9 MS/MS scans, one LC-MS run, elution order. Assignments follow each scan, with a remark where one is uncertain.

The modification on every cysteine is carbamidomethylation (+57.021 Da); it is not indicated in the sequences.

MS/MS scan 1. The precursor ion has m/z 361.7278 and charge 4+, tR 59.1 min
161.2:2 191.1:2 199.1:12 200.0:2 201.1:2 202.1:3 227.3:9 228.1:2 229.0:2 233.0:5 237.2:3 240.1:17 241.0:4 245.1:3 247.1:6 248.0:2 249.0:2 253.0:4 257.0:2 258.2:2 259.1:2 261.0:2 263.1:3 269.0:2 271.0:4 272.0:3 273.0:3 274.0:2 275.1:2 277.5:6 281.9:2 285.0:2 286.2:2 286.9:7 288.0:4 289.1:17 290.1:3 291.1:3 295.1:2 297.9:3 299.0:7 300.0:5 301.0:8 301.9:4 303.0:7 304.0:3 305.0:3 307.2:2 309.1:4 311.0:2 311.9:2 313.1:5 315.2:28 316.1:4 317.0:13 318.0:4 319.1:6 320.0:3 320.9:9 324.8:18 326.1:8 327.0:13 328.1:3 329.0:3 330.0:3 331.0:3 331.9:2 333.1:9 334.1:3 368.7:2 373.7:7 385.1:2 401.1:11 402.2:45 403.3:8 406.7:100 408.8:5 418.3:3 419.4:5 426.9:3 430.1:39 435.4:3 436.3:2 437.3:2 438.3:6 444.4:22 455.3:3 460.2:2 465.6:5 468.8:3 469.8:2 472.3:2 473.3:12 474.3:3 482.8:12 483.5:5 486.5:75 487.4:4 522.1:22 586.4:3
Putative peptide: IIPRHLQLAIRN (0.99)
Identified fragments:
ion	m/z
a2	199.1
b2	227.3
y2	289.1
b8+++	324.8
y3	402.2
y3 M+1	403.3
y10+++	406.7
b7++	430.1
y11+++	444.4
y4	473.3
y4 M+1	474.3
y8++	482.8
b8++	486.5
b9++	522.1
y5	586.4

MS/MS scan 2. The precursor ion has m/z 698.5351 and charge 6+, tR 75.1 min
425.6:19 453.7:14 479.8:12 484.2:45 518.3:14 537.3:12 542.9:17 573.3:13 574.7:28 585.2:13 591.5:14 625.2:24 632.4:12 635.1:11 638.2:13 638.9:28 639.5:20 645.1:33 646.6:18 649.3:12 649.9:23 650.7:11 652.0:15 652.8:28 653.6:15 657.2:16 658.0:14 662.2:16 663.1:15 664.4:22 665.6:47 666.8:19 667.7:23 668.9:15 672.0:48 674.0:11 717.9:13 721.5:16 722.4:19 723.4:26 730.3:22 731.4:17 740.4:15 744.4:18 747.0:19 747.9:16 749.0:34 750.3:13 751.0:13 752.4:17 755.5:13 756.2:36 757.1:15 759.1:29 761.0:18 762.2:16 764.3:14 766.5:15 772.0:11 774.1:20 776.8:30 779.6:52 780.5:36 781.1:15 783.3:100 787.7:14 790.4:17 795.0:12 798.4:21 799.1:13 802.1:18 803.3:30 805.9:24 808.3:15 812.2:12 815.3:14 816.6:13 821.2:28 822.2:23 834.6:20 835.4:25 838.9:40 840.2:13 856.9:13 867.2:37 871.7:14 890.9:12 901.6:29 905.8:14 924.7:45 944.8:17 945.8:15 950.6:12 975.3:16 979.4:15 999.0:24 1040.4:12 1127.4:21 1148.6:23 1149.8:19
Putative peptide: DCHTAHIACKFAELIEKIDRRSGKKIEESPKFVKSG at M+1 (0.90)
Identified fragments:
ion	m/z
y5	537.3
b5	585.2
y6	665.6
b6	722.4
b7	835.4

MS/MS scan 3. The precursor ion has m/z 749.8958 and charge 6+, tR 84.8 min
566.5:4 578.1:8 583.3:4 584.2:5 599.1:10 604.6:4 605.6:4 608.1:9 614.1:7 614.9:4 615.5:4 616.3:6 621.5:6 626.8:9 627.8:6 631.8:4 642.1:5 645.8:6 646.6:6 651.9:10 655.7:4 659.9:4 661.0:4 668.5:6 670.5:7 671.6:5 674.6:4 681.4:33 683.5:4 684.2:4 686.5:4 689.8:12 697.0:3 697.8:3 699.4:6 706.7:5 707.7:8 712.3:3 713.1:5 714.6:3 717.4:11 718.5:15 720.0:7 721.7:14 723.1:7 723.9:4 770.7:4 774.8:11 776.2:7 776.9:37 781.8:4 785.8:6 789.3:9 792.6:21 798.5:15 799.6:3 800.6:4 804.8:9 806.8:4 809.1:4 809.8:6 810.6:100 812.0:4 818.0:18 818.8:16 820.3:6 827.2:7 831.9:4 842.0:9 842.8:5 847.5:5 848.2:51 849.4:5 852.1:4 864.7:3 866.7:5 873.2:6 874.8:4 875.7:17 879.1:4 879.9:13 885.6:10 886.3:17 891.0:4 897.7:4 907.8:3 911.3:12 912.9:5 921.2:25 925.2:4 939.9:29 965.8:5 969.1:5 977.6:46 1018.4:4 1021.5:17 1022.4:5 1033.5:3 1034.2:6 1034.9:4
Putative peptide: DKVEKVVVSNKIVGSPCLLTTGQYGWSAN[Deamidated]M[Oxidation]ERIMKAQALR (0.45) or DKVEKVVVSNKIVGSPCLLTTGQYGWSANM[Oxidation]ER[Deamidated]IMKAQALR (0.15) or DKVEKVVVSN[Deamidated]KIVGSPCLLTTGQYGWSANMERIM[Oxidation]KAQALR (0.05)
Identified fragments, assuming the first:
ion	m/z
b6-H2O	681.4
y6	686.5
b6	699.4
y20+++	776.9
b7	798.5
b7 M+1	799.6
y21+++	810.6
y22+++	848.2

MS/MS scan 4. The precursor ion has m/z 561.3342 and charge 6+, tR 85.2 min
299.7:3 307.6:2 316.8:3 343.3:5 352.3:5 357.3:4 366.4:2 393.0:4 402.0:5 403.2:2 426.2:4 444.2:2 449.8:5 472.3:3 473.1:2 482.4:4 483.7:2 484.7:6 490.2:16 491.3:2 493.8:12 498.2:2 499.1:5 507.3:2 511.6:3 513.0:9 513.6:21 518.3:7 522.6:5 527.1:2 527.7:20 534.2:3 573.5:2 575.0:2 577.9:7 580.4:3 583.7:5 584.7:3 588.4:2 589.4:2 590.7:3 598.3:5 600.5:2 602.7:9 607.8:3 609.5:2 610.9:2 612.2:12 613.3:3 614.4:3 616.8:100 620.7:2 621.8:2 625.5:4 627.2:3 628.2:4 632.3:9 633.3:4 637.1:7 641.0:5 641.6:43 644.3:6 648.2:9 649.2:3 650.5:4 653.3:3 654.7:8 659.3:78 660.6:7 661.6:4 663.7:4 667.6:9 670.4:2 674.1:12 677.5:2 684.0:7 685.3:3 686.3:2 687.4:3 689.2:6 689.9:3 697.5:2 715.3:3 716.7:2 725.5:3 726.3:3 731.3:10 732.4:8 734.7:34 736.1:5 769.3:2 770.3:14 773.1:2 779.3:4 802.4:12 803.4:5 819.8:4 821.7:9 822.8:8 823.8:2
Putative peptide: DMRQTVAVGVIKAVEKVAPGAAKVTKAAVKAGAK (0.99)
Identified fragments:
ion	m/z
b5	632.3
b5 M+1	633.3
b6	731.3
y16++ or b14++	734.7
y17++	770.3
b7	802.4
b7 M+1	803.4
y26+++	821.7

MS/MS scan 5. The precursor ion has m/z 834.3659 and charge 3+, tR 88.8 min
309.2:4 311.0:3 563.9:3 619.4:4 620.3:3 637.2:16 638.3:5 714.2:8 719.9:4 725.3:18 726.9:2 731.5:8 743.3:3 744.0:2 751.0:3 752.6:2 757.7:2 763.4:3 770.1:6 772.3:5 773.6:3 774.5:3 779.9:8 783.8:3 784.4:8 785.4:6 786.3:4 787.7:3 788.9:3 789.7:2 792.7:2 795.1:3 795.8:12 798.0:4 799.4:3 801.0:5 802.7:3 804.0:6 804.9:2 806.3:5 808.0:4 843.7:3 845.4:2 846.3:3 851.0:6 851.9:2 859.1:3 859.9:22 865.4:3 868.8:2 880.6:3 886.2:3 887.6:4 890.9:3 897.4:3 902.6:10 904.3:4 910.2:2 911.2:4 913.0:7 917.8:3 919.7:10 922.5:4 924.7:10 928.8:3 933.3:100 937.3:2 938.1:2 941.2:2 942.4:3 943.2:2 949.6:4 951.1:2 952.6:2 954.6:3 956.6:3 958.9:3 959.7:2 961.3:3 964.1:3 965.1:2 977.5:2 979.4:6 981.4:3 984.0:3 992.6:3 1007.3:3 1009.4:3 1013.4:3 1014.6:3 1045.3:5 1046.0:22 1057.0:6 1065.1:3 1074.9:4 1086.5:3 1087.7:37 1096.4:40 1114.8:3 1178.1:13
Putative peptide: NCFPHHGYIWNYGAFPQTYE (0.85)
Identified fragments:
ion	m/z
y2	311.0
y5	637.2
b18-H2O+++ or b18-NH3+++	725.3
y6	784.4
y6 M+1	785.4
b12++	795.8
b15-NH3++	924.7
b15++	933.3
b8	1013.4
b18++	1096.4

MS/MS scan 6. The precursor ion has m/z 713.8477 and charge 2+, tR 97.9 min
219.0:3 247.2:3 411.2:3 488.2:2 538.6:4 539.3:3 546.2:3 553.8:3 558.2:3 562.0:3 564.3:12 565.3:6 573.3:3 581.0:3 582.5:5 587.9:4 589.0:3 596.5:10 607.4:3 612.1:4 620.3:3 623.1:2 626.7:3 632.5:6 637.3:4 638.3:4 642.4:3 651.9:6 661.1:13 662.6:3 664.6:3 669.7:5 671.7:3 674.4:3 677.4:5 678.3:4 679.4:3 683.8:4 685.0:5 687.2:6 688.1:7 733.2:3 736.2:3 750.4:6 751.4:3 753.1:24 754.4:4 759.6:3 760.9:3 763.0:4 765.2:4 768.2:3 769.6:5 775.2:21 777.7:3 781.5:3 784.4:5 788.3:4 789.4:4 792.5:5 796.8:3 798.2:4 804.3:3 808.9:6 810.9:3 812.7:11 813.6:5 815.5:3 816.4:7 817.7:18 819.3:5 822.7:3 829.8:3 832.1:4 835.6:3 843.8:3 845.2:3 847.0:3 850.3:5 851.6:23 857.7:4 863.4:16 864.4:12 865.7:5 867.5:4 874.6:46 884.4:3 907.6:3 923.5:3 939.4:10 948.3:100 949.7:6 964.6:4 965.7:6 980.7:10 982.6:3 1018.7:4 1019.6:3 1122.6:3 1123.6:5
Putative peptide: DFIKN[Deamidated]MITGTSQA (0.80)
Identified fragments:
ion	m/z
y6	564.3
y6 M+1	565.3
b11-H2O++	596.5
y7	677.4
b6	750.4
b6 M+1	751.4
b7	863.4
y9	923.5
b8	964.6
b10	1122.6

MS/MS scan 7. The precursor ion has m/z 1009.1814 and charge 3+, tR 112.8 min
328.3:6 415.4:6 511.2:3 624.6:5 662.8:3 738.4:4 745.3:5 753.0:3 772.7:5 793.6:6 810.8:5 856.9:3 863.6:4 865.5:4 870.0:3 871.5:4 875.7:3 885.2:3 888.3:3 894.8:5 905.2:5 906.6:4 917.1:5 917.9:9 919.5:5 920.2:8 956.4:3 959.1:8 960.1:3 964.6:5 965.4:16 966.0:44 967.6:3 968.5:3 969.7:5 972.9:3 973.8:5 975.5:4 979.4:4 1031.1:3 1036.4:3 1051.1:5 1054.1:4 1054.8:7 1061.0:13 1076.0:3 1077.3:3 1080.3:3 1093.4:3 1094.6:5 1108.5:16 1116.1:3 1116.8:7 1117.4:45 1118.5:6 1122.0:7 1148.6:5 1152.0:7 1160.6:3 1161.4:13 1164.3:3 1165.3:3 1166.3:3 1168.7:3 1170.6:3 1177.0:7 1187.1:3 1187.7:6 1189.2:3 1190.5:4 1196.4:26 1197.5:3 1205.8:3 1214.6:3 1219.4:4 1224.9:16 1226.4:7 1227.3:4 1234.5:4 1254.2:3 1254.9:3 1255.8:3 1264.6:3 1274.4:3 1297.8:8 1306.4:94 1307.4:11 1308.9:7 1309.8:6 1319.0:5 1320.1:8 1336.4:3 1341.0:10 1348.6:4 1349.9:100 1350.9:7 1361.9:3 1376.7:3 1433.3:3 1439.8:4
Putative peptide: PPMGCASFTAQVIILNHPGQISAGYSPVL (0.90)
Identified fragments:
ion	m/z
y3	328.3
y4	415.4
y9	906.6
b18-H2O++	959.1
b21-NH3++ or b21-H2O++	1108.5
b21++	1117.4
b11	1148.6
b23++	1196.4
b24++	1224.9
b25++	1306.4
b26++	1349.9
y14	1439.8

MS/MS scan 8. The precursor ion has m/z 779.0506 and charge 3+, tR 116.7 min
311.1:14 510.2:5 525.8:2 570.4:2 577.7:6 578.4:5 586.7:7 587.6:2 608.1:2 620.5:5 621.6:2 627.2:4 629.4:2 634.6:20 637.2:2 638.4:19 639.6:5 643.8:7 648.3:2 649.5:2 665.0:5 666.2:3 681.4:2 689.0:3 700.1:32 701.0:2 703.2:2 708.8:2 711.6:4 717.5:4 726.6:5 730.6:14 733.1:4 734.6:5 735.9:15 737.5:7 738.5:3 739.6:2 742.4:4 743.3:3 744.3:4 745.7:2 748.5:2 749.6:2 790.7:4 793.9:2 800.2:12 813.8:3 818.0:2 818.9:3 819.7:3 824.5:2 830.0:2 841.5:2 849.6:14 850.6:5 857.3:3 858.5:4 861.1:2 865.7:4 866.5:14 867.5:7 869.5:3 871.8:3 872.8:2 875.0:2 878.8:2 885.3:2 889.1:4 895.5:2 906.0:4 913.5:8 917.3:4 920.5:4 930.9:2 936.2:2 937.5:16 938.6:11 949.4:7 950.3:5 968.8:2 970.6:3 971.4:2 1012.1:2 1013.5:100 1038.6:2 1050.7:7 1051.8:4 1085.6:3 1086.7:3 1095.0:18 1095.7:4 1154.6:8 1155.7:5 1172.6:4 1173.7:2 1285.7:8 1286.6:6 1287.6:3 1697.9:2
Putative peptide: [Acetyl]-DNNRSLDLDSIIAEVKAQYE (0.65)
Identified fragments:
ion	m/z
y2	311.1
y4	510.2
y9++	525.8
y5-H2O	620.5
y5-H2O M+1	621.6
b5	629.4
b11-H2O++	634.6
y5	638.4
b12++	700.1
y6	737.5
y6 M+1	738.5
b6	742.4
b14++	800.2
b15++	849.6
b7	857.3
y7	866.5
y7 M+1	867.5
b16++	913.5
y8-NH3	920.5
y8	937.5
y8 M+1	938.6
b8	970.6
b18++	1013.5
y9	1050.7
y9 M+1	1051.8
b19++	1095.0
b10-H2O	1154.6
b10-H2O M+1	1155.7
b10	1172.6
b10 M+1	1173.7
b11	1285.7
b11 M+1	1286.6
b15	1697.9

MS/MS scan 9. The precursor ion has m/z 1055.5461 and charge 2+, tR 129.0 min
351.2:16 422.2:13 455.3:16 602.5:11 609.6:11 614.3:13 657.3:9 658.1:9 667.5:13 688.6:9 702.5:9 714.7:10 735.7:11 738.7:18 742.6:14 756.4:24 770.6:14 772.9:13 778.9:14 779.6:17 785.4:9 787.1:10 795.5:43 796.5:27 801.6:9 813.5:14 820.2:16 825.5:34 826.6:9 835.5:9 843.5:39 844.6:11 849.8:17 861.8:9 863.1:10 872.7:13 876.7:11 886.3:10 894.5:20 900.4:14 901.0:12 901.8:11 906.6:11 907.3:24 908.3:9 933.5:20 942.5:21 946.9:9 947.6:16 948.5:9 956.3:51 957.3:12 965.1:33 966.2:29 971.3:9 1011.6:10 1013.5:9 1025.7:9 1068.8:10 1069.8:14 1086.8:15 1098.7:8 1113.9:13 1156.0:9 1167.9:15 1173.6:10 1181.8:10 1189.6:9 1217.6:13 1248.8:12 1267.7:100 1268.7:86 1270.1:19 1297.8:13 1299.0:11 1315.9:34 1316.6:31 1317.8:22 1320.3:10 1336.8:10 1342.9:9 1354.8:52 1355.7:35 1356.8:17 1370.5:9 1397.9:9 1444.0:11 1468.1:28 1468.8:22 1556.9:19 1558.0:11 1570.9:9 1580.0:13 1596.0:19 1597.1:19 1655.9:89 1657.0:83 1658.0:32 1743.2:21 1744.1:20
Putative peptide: DASAGIQLSPQ[Deamidated]FVKLVSWY (0.95)
Identified fragments:
ion	m/z
y3	455.3
y5	667.5
b8	756.4
y6	795.5
y6 M+1	796.5
b9-H2O	825.5
b9-H2O M+1	826.6
b9	843.5
b9 M+1	844.6
y7	894.5
b18++	965.1
y10	1267.7
y10 M+1	1268.7
y11	1354.8
y11 M+1	1355.7
b15	1556.9
b15 M+1	1558.0
b16	1655.9
b16 M+1	1657.0

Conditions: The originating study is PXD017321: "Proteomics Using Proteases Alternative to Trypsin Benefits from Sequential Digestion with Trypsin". The biological material was derived from Schizosaccharomyces pombe OY26. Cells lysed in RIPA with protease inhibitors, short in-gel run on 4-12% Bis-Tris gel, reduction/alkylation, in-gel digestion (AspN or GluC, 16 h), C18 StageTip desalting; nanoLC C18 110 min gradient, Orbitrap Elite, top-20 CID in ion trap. Sample conditions: strain: oy26; material: whole cell lysate; extract: in-gel digest with AspN. Protease for the digest: Asp-N. How were the spectra acquired? On LTQ Orbitrap Elite, using CID. Fragments were measured at unit resolution, so match them within 0.5 m/z.